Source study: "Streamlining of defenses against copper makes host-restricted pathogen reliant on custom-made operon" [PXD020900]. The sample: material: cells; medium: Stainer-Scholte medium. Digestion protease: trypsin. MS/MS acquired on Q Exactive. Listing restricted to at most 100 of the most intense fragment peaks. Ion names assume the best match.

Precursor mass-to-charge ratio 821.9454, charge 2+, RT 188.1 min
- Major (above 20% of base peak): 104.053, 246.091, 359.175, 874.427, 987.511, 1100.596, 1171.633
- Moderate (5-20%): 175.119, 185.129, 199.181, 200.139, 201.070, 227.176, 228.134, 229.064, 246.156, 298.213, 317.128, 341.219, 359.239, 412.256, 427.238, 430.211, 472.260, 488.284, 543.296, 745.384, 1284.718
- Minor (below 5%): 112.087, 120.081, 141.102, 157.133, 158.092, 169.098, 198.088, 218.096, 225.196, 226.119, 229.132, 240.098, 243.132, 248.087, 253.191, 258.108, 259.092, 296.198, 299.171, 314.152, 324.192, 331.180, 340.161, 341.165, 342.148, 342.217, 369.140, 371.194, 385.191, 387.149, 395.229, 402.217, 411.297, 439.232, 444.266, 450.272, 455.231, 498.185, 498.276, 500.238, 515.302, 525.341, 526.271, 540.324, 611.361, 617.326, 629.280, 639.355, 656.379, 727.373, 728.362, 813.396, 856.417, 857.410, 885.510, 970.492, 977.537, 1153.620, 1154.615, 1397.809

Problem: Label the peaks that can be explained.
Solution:
246.091 b2
1171.633 y10
359.175 b3
987.511 y8
1100.596 y9
874.427 y7
104.053 imm M
1284.718 y11
175.119 y1
745.384 y6
229.064 b2-17
543.296 b5
199.181 int LI-28
298.213 int LIA
341.219 int NLI
412.256 int NLIA
488.284 y4
228.134 int NL
359.239 y3
185.129 int IA
472.260 b4
246.156 y2
200.139 int NL-28
227.176 int LI
617.326 y5
444.266 a4
526.271 b5-17
218.096 a2
1397.809 y12
331.180 a3
856.417 y7-18
157.133 int IA-28
341.165 b3-18
515.302 a5
656.379 b6
728.362 y6-17
639.355 b6-17
455.231 b4-17
229.132 y2-17
342.148 b3-17
258.108 int EQ
387.149 int EQE
727.373 y6-18
243.132 int LE
411.297 int LIAI
1154.615 y10-17
371.194 int LEQ
240.098 int EQ-18
970.492 y8-17
500.238 int LEQE
342.217 y3-17
112.087 imm R-17
158.092 y1-17
369.140 int EQE-18
1153.620 y10-18
259.092 int EE

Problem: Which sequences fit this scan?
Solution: {"MNLIAILEQEEIAR": "99%"}

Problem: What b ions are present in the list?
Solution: b2, b3, b4, b5 and b6.

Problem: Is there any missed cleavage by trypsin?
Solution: No site was missed.

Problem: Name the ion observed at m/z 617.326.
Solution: The ion at m/z 617.326 is y5, corresponding to the last 5 residues (EEIAR), charge 1+.

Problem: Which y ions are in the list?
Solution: y1, y2, y3, y4, y5, y6, y7, y8, y9, y10, y11 and y12.